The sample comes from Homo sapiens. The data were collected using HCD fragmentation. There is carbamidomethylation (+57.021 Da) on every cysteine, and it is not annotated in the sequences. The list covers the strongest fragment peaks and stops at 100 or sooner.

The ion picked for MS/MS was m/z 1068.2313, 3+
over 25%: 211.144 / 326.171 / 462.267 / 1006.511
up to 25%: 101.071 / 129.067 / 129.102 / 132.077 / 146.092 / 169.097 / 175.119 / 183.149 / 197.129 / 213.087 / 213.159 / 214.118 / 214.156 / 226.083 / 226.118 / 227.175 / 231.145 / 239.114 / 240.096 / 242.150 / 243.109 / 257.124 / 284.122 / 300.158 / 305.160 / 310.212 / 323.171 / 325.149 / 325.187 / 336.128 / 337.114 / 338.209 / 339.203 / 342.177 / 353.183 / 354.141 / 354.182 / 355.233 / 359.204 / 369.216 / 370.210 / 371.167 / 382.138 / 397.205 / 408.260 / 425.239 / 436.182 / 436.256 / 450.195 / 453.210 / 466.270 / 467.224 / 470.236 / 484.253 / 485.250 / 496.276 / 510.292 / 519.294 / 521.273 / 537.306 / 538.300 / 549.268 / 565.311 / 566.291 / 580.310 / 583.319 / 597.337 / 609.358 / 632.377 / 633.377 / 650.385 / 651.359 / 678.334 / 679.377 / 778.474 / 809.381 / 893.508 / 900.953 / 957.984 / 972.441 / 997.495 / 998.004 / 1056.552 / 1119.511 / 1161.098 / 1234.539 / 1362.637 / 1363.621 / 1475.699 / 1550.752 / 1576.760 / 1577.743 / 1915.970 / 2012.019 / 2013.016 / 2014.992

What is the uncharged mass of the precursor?
With 1.00728 as the proton mass, (m/z − 1.00728) × 3 = 3201.672 Da.

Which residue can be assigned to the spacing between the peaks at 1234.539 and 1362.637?
The interval measures 128.098 and matches lysine (K), residue mass 128.095.

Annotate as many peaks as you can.
immonium Q: 101.071
y1: 175.119
b2: 214.118
int(ADP): 284.122
int(LAD): 300.158
int(PLV): 310.212
int(PPQ): 323.171
b3-NH3: 325.149
int(DPL): 326.171
int(PQL): 339.203
b3: 342.177
int(QLL): 355.233
int(QQL): 370.210
int(NQQ): 371.167
int(LADP): 397.205
int(DPLV): 425.239
int(PPQL): 436.256
b4-NH3: 453.210
y4: 462.267
b4: 470.236
int(NQQL): 484.253
int(PPQLT): 537.306
b5-H2O: 565.311
b5-NH3: 566.291
b5: 583.319
int(PLVPPQ): 632.377
int(PPQLTI): 650.385
y6: 678.334
b6-NH3: 679.377
y7: 809.381
y15-NH3(2+): 900.953
y16(2+): 957.984
y8: 972.441
y17-H2O(2+): 997.495
y17-NH3(2+): 998.004
y17(2+): 1006.511
y9: 1119.511
y10: 1234.539
y11: 1362.637
y13: 1576.760
y17: 2012.019
y17 M+1: 2013.016

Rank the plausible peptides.
#1 VNQQLLADPLVPPQLTIKDFYMTDSISR (very strong, 99%)

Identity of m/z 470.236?
The identity of the m/z 470.236 peak is b4: the first 4 residues (VNQQ), charge 1+.